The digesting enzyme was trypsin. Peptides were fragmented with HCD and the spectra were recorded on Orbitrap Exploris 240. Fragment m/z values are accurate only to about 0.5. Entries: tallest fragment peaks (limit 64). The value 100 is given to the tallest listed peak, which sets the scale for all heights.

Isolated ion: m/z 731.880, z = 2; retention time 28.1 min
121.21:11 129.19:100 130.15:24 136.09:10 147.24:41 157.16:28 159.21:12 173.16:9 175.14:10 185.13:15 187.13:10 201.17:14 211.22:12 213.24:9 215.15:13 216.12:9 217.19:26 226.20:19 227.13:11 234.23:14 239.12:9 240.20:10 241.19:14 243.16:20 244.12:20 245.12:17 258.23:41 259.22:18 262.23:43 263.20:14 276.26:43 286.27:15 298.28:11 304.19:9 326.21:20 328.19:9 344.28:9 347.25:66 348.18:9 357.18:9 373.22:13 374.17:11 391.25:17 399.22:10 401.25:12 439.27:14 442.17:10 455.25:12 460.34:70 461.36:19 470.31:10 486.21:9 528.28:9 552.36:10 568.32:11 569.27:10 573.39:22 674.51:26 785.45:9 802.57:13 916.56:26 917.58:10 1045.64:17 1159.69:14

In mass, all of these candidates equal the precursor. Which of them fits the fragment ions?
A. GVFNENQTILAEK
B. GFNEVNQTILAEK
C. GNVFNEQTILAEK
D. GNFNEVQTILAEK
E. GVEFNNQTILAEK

The peptide is GVFNENQTILAEK (A). Match counts for b and y ions: 13 for A, 9 for B, 9 for C, 8 for D and 11 for E.

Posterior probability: 0.99
Peak identities: 147.24 y1; 347.25 y3; 460.34 y4; 573.39 y5; 674.51 y6; 802.57 y7; 916.56 y8; 1045.64 y9; 1159.69 y10; 157.16 b2; 304.19 b3; 258.23 y2-H2O; 286.27 b3-H2O; 401.25 b4-NH3; 129.19 a2; 276.26 y2 or a3; 461.36 y4 13C; 917.58 y8 13C